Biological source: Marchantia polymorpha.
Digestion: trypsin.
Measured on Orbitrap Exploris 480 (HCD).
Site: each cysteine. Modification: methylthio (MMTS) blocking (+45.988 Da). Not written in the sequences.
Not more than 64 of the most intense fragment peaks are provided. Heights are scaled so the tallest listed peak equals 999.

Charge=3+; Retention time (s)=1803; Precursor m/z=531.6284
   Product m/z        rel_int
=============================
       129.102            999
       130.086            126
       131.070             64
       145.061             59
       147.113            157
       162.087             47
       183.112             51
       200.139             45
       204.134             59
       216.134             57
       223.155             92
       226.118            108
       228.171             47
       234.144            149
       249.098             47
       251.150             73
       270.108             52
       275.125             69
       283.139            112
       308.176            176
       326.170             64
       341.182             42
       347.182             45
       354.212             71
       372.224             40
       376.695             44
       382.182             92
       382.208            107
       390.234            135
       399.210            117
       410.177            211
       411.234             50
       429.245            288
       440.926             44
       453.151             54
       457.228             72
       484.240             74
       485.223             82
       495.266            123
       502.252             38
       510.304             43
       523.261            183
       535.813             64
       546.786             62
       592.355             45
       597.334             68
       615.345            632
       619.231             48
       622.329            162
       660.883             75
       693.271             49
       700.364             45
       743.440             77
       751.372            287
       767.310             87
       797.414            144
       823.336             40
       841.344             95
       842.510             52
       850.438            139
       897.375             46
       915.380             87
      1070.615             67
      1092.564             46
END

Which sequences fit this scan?
SGQHIVEVKPQGVSK
Match probability: 99%

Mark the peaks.
- y1-H2O, 129.102
- y6, 615.345
- b7, 751.372
- b4, 410.177
- b5, 523.261
- y6++, 308.176
- b6, 622.329
- y1, 147.113
- y2, 234.144
- b8, 850.438
- y4, 390.234
- y1-NH3, 130.086
- a5, 495.266
- int. PQG, 283.139
- int. PQ, 226.118
- int. PQGV, 382.208
- int. HI-CO, 223.155
- a4, 382.182
- y7, 743.440
- y12++, 660.883
- int. HI, 251.150
- int. KPQ, 354.212
- y6-H2O, 597.334
- y10, 1070.615
- y10++, 535.813
- b2, 145.061
- y2-H2O, 216.134
- y8, 842.510
- int. KPQG, 411.234
- int. VK, 228.171
- y11++, 592.355
- y12+++, 440.926
- y7++, 372.224